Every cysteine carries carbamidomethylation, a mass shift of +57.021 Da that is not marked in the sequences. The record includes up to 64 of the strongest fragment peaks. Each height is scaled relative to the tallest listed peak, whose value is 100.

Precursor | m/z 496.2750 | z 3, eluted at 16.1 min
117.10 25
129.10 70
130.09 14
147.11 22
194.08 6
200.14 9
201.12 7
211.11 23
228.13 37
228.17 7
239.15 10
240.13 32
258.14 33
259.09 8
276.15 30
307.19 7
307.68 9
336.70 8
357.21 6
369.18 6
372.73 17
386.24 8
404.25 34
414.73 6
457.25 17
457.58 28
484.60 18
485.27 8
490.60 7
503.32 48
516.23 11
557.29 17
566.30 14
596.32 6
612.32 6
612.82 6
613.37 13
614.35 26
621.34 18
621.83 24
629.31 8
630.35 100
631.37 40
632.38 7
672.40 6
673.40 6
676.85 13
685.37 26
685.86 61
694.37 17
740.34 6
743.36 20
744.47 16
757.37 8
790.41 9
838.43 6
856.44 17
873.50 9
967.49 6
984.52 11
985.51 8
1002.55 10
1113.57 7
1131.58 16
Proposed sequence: VQKEEELQVKEK
Assignment confidence: 99%
Other possibilities: none
Molecular formula: C64H111N17O23
Share of listed intensity explained: 77%
Backbone bonds with an ion: 11 of 11
Order not fixed by the main ion series: none
Peak assignments:
117.10 25 ?
129.10 70 y1-H2O
130.09 14 y1-NH3
147.11 22 y1
194.08 6 ?
200.14 9 a2
201.12 7 ?
211.11 23 b2-NH3
228.13 37 b2
228.17 7 internal VK
239.15 10 ?
240.13 32 ?
258.14 33 y2-H2O
259.09 8 internal EE
276.15 30 y2
307.19 7 y5-H2O(2+)
307.68 9 y5-NH3(2+)
336.70 8 ?
357.21 6 internal VKE
369.18 6 ?
372.73 17 y6(2+)
386.24 8 y3-H2O
404.25 34 y3
414.73 6 ?
457.25 17 ?
457.58 28 ?
484.60 18 ?
485.27 8 b4
490.60 7 precursor-NH3(3+)
503.32 48 y4
516.23 11 internal KEEE
557.29 17 y9-H2O(2+)
566.30 14 y9(2+)
596.32 6 ?
612.32 6 ?
612.82 6 ?
613.37 13 y5-H2O
614.35 26 y5-NH3
621.34 18 y10-H2O(2+)
621.83 24 y10-NH3(2+)
629.31 8 ?
630.35 100 y10(2+)
631.37 40 y5
632.38 7 ?
672.40 6 ?
673.40 6 ?
676.85 13 ?
685.37 26 y11-H2O(2+)
685.86 61 y11-NH3(2+)
694.37 17 y11(2+)
740.34 6 ?
743.36 20 b6
744.47 16 ?
757.37 8 ?
790.41 9 ?
838.43 6 b7-H2O
856.44 17 b7
873.50 9 y7
967.49 6 ?
984.52 11 y8-H2O
985.51 8 y8-NH3
1002.55 10 y8
1113.57 7 y9-H2O
1131.58 16 y9

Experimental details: The sample: run type: standard. The fragmentation method was HCD. Sample: chemically synthesised peptides.